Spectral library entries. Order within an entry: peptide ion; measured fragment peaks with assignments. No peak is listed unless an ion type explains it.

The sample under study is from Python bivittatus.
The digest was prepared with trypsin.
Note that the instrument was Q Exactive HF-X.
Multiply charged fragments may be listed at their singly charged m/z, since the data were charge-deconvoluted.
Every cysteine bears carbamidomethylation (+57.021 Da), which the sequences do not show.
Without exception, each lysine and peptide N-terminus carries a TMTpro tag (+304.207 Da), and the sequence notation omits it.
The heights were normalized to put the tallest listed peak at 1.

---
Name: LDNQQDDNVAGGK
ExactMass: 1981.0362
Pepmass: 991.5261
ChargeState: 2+
mz: [1982.042, 1564.754, 1531.728, 1474.709, 1449.725, 1432.700, 1417.688, 1400.663, 1346.651, 1335.684, 1329.626, 1318.657, 1247.582, 1230.557, 1219.593, 1207.625, 1190.600, 1133.540, 1116.517, 1079.565, 1061.549, 1018.513, 1001.485, 982.519, 964.539, 903.485, 875.490, 849.512, 775.428, 747.433, 735.468, 647.368, 636.400, 565.363, 533.326, 508.342, 451.320, 418.299, 390.303, 305.214]
h: [1.00, 0.05, 0.03, 0.04, 0.09, 0.01, 0.10, 0.02, 0.14, 0.02, 0.02, 0.05, 0.13, 0.02, 0.01, 0.04, 0.02, 0.17, 0.02, 0.08, 0.02, 0.13, 0.01, 0.04, 0.12, 0.07, 0.02, 0.17, 0.09, 0.03, 0.07, 0.07, 0.26, 0.28, 0.22, 0.09, 0.10, 0.14, 0.05, 0.09]
ion: ["prec", "y12", "b12", "b11", "y11", "y11-NH3", "b10", "b10-NH3", "b9", "y10", "b9-NH3", "y10-NH3", "b8", "b8-NH3", "a8", "y9", "y9-NH3", "b7", "b7-NH3", "y8", "y8-H2O", "b6", "b6-NH3", "prec-H2O++", "y7", "b5", "a5", "y6", "b4", "a4", "y5", "b3", "y4", "y3", "b2", "y2", "y1", "b1", "a1", "whole tag"]
Estimated probability: 99%

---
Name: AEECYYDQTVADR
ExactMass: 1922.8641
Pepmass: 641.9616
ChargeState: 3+
mz: [1130.511, 1120.496, 967.448, 957.431, 949.436, 929.435, 804.385, 794.366, 786.375, 766.373, 689.358, 672.330, 671.347, 634.337, 606.342, 561.299, 505.294, 477.300, 460.252, 443.226, 442.161, 407.156, 376.252, 361.183, 348.257, 345.141, 344.156, 327.131, 305.214, 290.146, 279.098, 273.119, 251.103, 244.093, 175.119, 158.092, 136.076, 112.087]
h: [0.06, 0.01, 0.08, 0.15, 0.01, 0.08, 0.28, 0.35, 0.02, 0.10, 0.18, 0.08, 0.05, 0.28, 0.04, 0.16, 0.21, 0.02, 0.11, 0.01, 0.01, 0.01, 0.14, 0.11, 0.02, 0.02, 0.03, 0.04, 0.04, 0.03, 0.03, 0.03, 0.02, 0.02, 0.28, 0.03, 1.00, 0.02]
ion: ["y9", "b6", "y8", "b5", "y8-H2O", "a5", "y7", "b4", "y7-H2O", "a4", "y6", "y6-NH3", "y6-H2O", "b3", "a3", "y5", "b2", "a2", "y4", "y4-NH3", "internal-YYD", "internal-YDQ", "b1", "y3", "a1", "internal-DQT", "y3-NH3", "internal-DQT-H2O", "whole tag", "y2", "internal-YD", "y2-NH3", "internal-YD-CO", "internal-DQ", "y1", "y1-NH3", "Imm-Y", "Imm-R-NH3"]
Estimated probability: 99%

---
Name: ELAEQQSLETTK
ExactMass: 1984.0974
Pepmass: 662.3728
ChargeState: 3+
mz: [1090.570, 1072.559, 1003.538, 986.511, 982.574, 975.543, 964.563, 895.542, 877.531, 875.480, 857.469, 847.485, 782.458, 764.447, 747.421, 719.426, 653.416, 635.405, 618.378, 600.367, 590.383, 552.368, 547.341, 534.357, 519.346, 451.320, 434.257, 406.262, 305.214, 258.108, 257.124, 243.134, 240.098, 216.098, 215.139, 203.103, 201.123, 201.087, 198.087, 188.103, 185.092, 173.128]
h: [0.22, 0.35, 0.19, 0.02, 0.08, 0.02, 0.04, 0.10, 0.04, 0.49, 0.05, 0.06, 0.36, 0.25, 0.94, 0.07, 0.52, 0.04, 1.00, 0.03, 0.05, 0.49, 0.48, 0.04, 0.04, 0.62, 0.25, 0.02, 0.11, 0.10, 0.08, 0.07, 0.22, 0.06, 0.04, 0.02, 0.09, 0.07, 0.16, 0.02, 0.05, 0.13]
ion: ["b7", "b7-H2O", "b6", "b6-NH3", "y6", "a6", "y6-H2O", "y5", "y5-H2O", "b5", "b5-H2O", "a5", "y4", "y4-H2O", "b4", "a4", "y3", "y3-H2O", "b3", "b3-H2O", "a3", "y2", "b2", "y2-H2O", "a2", "y1", "b1", "a1", "whole tag", "internal-EQ", "internal-QQ", "internal-LE", "internal-EQ-H2O", "internal-QS", "internal-LE-CO", "internal-TT", "internal-SL", "internal-AE", "internal-QS-H2O", "internal-QS-CO", "internal-TT-H2O", "internal-SL-CO"]
Estimated probability: 99%